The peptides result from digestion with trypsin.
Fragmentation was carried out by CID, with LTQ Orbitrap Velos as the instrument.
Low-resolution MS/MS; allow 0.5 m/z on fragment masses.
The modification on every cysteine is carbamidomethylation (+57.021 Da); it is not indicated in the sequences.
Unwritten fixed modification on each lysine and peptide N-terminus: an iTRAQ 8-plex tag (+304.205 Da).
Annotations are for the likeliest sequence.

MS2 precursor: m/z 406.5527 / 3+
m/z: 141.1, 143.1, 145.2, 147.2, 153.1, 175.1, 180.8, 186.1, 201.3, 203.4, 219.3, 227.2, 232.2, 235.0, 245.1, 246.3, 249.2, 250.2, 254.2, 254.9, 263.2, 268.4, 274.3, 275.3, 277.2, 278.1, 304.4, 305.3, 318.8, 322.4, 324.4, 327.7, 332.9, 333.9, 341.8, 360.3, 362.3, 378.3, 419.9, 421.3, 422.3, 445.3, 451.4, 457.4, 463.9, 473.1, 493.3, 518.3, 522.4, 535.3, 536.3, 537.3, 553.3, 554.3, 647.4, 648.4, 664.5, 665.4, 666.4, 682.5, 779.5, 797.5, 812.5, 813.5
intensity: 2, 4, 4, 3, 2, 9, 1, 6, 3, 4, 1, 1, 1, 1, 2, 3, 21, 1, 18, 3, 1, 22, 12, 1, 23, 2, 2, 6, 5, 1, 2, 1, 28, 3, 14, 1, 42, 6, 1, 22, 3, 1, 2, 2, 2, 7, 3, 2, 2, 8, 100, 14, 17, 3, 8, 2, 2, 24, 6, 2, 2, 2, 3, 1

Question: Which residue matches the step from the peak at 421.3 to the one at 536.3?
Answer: A residue mass of 115.0, that of aspartate (D), matches the observed gap of 115.0.

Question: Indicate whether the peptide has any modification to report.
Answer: No, none to report.

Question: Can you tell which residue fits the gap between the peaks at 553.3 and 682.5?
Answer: Subtraction gives 129.2, which matches the residue mass of glutamate (E) (129.0).

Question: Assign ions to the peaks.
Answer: 175.1 y1 | 274.3 y2 | 277.2 b2(2+) | 341.8 b3(2+) | 378.3 a1 | 421.3 y3 | 422.3 y3 isotope | 535.3 b2-H2O | 536.3 y4 | 537.3 y4 isotope | 553.3 b2 | 554.3 b2 isotope | 647.4 y5-H2O | 664.5 b3-H2O | 665.4 y5 | 666.4 y5 isotope | 682.5 b3 | 797.5 b4 | 812.5 y6 | 813.5 y6 isotope

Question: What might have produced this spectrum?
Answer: TFEDFVR (prob. 0.99)

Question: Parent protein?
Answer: Acetyl-CoA carboxylase 1 (Acaca, P11497, Rattus norvegicus), residues 1240 to 1246.

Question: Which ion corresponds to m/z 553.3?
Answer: m/z 553.3 corresponds to b2, i.e. the first 2 residues (TF), charge 1+.

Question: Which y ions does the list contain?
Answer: y1, y2, y3, y4, y5 and y6.